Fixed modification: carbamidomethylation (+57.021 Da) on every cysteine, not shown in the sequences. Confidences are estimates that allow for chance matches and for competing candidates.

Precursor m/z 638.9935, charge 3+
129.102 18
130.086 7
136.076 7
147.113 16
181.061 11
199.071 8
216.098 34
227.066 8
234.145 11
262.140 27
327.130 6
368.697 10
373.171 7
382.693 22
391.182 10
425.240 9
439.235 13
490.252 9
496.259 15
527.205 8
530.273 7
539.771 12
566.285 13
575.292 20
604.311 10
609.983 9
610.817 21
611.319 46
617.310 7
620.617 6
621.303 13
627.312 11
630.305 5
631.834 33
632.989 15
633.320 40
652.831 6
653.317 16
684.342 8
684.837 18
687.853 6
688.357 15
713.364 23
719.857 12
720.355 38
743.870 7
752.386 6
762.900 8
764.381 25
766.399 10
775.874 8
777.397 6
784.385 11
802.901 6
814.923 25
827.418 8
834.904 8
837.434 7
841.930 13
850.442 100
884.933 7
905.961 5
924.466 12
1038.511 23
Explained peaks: {"147.113": "y1 +K", "262.140": "y2 +D", "391.182": "y3 +E", "490.252": "y4 +V", "653.317": "y5 +Y", "766.399": "y6 +L", "837.434": "y7 +A", "924.466": "y8 +S", "1038.511": "y9 +N", "814.923": "y14++", "850.442": "y15++ +A", "609.983": "y16+++ +Q", "216.098": "b2 +SQ", "530.273": "b5 +ASR", "764.381": "b7 +PH", "382.693": "b7++", "439.235": "b8++ +I", "496.259": "b9++ +N", "539.771": "b10++ +S", "575.292": "b11++ +A", "631.834": "b12++ +L", "713.364": "b13++ +Y", "762.900": "b14++ +V", "827.418": "b15++ +E", "884.933": "b16++ +D", "129.102": "y1-H2O", "130.086": "y1-NH3", "373.171": "y3-H2O", "684.837": "y12-NH3++", "841.930": "y15-NH3++", "905.961": "y16-NH3++", "199.071": "b2-NH3", "566.285": "b11-H2O++", "632.989": "p-H2O+++", "633.320": "p-NH3+++", "136.076": "imm Y"}
ID: SQASRPHINSALYVEDK, probability 99%
Modified residues: none
Molecular formula: C82H131N25O28
Calculated monoisotopic mass: 1913.9595 Da
Precursor mass error: -0.5 ppm
Matched intensity: 67%
Residues whose order the peaks leave open: S4-R5, P6-H7

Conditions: The experiment used HCD for fragmentation. These are synthetic peptides, not a digest.